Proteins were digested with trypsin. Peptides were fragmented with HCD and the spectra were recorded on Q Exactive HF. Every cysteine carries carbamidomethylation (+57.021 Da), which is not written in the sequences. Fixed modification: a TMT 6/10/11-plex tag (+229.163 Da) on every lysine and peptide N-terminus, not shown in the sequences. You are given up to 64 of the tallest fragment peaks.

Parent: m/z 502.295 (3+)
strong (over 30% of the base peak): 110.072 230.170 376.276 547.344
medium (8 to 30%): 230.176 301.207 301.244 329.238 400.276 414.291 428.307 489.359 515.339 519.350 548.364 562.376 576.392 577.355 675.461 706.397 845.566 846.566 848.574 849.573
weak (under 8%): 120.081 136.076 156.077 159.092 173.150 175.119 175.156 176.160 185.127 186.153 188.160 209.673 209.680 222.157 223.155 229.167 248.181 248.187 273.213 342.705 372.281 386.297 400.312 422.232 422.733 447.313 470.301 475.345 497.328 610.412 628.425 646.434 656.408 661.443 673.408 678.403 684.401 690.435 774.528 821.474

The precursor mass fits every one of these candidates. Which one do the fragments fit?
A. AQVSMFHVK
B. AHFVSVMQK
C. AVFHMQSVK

Best fit: C
Matching the b and y ions to the spectrum gives 3 for A, 5 for B and 10 for C.

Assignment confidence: near certain
Identified fragments: 110.07: immonium H | 230.17: whole tag | 376.28: y1 | 547.34: b3 | 400.28: b2 | 301.21: b1 | 562.38: y3 | 519.35: a3 | 120.08: immonium F | 342.71: b4++ | 684.40: b4 | 475.35: y2 | 273.21: a1 | 656.41: a4 | 690.44: y4 | 372.28: a2 | 673.41: y4-NH3 | 821.47: y5